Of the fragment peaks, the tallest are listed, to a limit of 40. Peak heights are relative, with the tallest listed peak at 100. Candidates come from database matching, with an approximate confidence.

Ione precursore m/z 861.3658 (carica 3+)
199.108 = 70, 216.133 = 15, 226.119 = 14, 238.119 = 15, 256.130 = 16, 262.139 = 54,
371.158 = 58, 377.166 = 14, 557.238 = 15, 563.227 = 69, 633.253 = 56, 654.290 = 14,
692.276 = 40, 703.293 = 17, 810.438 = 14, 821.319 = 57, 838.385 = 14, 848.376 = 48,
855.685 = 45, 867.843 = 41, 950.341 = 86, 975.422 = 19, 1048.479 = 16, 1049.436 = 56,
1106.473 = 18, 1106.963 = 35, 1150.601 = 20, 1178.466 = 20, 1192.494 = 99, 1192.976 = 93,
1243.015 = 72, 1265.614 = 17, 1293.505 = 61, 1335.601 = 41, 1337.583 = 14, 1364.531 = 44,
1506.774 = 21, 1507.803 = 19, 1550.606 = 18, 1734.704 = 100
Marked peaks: 262.139 -> y2 +DK, 377.166 -> y3 +D, 563.227 -> y5 +GE, 692.276 -> y6 +E, 821.319 -> y7 +E, 950.341 -> y8 +E, 1049.436 -> y9 +V, 1178.466 -> y10 +Q(deam), 1293.505 -> y11 +D, 1364.531 -> y12 +A, 1550.606 -> y13 +W, 1734.704 -> y15 +PS, 867.843 -> y15^2+, 975.422 -> y17^2+ +SK, 1106.473 -> y19^2+ +FD, 1192.494 -> y21^2+ +GD, 1243.015 -> y22^2+ +T, 199.108 -> b2 +PT, 256.130 -> b3 +G, 371.158 -> b4 +D, 633.253 -> b6 +FD, 848.376 -> b8 +SK, 238.119 -> b3-18, 855.685 -> parent-17^3+, 216.133 -> int. SK, 557.238 -> int. PSWAD
Proposed peptides:
1) PTGDFDSKPSWADQ(deam)VEEEGEDDK | very strong, 99%
Molecular formula: C109H156N26O47
Precursor mass error: +5.4 ppm
Source protein: Eukaryotic translation initiation factor 3 subunit G (EIF3G, O75821)
Location: 2-24
Neutral mass: 2581.076 Da
Order not fixed by the main ion series: F5-D6, S7-K8, P9-S10, G19-E20, D22-K23

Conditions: This sample is of Homo sapiens origin. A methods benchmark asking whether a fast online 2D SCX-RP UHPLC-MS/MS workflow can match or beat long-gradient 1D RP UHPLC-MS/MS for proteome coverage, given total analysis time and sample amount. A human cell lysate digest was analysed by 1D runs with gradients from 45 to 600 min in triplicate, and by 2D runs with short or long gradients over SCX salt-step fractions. Sample details: run type: fraction series; material: cell lysate tryptic digest; method: 2D SCX-RP UHPLC-MS/MS, long gradients; fraction: SCX 20 mM salt step. The proteins were cleaved with trypsin. Fragmentation mode: HCD.